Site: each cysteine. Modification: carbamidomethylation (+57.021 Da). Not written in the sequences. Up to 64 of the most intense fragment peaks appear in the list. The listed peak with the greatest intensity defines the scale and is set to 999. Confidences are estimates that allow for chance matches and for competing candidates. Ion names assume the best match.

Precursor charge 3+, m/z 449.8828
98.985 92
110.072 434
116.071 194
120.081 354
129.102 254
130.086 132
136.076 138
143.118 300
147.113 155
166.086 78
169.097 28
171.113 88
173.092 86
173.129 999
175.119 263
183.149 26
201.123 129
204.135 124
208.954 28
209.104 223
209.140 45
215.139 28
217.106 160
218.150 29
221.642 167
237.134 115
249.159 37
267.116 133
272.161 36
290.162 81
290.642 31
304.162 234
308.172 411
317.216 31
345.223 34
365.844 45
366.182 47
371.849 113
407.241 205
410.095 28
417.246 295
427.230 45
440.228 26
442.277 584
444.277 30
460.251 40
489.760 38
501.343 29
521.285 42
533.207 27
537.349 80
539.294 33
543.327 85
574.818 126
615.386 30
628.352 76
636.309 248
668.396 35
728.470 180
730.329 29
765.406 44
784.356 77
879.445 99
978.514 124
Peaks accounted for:
- 175.12: y1
- 304.16: y2
- 417.25: y3
- 171.11: b2
- 308.17: b3
- 407.24: b4
- 784.36: b7
- 290.16: b3-H2O
- 143.12: a2
- 110.07: imm(H)
- 120.08: imm(F)
Match: VAHVFDDM(ox)LER, 0.99
Modified residues: oxidation on M8; Molecular formula: C58H90N16O19S; Precursor mass error: -1.7 ppm; Share of listed intensity explained: 32%; Backbone bonds with an ion: 7 of 10; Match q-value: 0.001; Protein's organism: Helicobacter pylori

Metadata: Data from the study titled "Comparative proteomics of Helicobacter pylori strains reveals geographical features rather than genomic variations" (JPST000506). Peptides were generated by digestion with trypsin.